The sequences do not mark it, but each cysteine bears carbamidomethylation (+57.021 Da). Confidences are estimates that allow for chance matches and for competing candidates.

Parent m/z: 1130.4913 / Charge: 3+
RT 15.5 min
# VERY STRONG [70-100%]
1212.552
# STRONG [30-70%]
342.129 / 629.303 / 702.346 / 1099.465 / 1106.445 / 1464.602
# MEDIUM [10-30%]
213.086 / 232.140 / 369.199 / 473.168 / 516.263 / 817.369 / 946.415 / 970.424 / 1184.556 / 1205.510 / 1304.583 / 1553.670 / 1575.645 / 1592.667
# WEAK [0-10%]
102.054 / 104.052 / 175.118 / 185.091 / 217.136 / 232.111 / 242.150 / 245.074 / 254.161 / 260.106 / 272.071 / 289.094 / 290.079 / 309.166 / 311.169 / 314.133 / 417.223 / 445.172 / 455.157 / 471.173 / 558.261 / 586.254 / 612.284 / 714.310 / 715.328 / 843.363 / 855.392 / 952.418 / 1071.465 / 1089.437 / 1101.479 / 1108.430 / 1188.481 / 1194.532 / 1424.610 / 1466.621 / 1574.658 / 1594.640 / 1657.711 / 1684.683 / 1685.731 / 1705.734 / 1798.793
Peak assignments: {"y1": 175.12, "y2": 232.14, "y3": 369.20, "y4": 516.26, "y5": 702.35, "y6": 817.37, "y7": 946.42, "y8": 1106.45, "y9": 1205.51, "y10": 1304.58, "y11": 1464.60, "y12": 1592.67, "y13": 1705.73, "b2": 254.16, "b3": 417.22, "b5": 629.30, "b7": 855.39, "b8": 970.42, "b9": 1099.47, "b10": 1212.55, "b13": 1553.67, "y9-NH3": 1188.48, "y12-H2O": 1574.66, "y12-NH3": 1575.65, "b8-H2O": 952.42, "b10-H2O": 1194.53, "a9": 1071.47, "a10": 1184.56, "internal PD-CO": 185.09, "internal PD": 213.09, "internal CV-CO": 232.11, "internal IQ": 242.15, "internal ED": 245.07, "internal CV": 260.11, "internal CE-H2O": 272.07, "internal QC": 289.09, "internal CE": 290.08, "internal DPE": 342.13, "internal PEDE": 471.17, "internal PDEM": 473.17, "internal PDEMI": 586.25, "internal PDEMIQ": 714.31, "E immonium": 102.05, "M immonium": 104.05}
Rank 1: RPYPDPEDEIPDEMIQCVVCEDWFHGR
Estimated probability: 99%
PTMs: only the fixed ones | Formula: C147H213N39O48S3 | Calculated mass: 3388.4587 Da | Mass error: -2.0 ppm | Cleavages seen: 21 of 26 | Observed mass: 3388.452 Da

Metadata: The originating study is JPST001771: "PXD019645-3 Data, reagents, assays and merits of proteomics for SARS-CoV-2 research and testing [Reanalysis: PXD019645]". Sample conditions: material: cells. Protein cleavage by trypsin. What were the spectra measured on? Orbitrap Fusion Lumos.